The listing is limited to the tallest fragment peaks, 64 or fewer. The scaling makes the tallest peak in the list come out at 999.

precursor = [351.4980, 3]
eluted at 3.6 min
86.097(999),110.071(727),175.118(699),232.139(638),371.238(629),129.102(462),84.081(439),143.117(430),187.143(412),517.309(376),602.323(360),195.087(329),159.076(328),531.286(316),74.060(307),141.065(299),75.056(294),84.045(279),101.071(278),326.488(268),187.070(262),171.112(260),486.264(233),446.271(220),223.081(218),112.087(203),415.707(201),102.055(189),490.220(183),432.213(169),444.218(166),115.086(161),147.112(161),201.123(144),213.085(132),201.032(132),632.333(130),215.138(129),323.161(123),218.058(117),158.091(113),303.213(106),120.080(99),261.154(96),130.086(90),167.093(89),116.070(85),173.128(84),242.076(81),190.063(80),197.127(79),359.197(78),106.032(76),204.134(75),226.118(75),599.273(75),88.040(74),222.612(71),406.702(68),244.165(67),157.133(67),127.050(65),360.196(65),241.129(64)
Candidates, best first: {"[+27.9949]-GHETRPDGR": "highly likely"}
Elemental formula: C41H65N17O16 | Monoisotopic mass: 1051.4795 Da | Precursor error: -7.0 ppm | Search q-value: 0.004 | Measured neutral mass: 1051.472 Da | Order not shown by the fragments: E3-R5, P6-D7
Ion assignments:
m/z 74.060: imm(T)
m/z 84.045: imm(E-H2O)
m/z 88.040: imm(D)
m/z 102.055: imm(E)
m/z 110.071: imm(H)
m/z 112.087: imm(R-NH3)
m/z 158.091: y1-NH3
m/z 175.118: y1
m/z 195.087: a2
m/z 222.612: y4++
m/z 223.081: b2
m/z 232.139: y2
m/z 323.161: y8+++
m/z 406.702: y7-H2O++
m/z 415.707: y7++
m/z 444.218: y4

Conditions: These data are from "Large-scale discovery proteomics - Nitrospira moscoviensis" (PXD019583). Sampled organism(s): Nitrospira moscoviensis. Recorded for this sample: run type: fraction series; strain: M-1; genome: NZ_CP011801.1; material: cells; medium: NOB mineral salts medium with nitrite; setting: membrane bioreactor, steady state; extract: soluble protein fraction, high pH reversed-phase fractionated; fraction: high pH fraction 1. Proteins were subjected to digestion with trypsin. The instrument used was Q Exactive.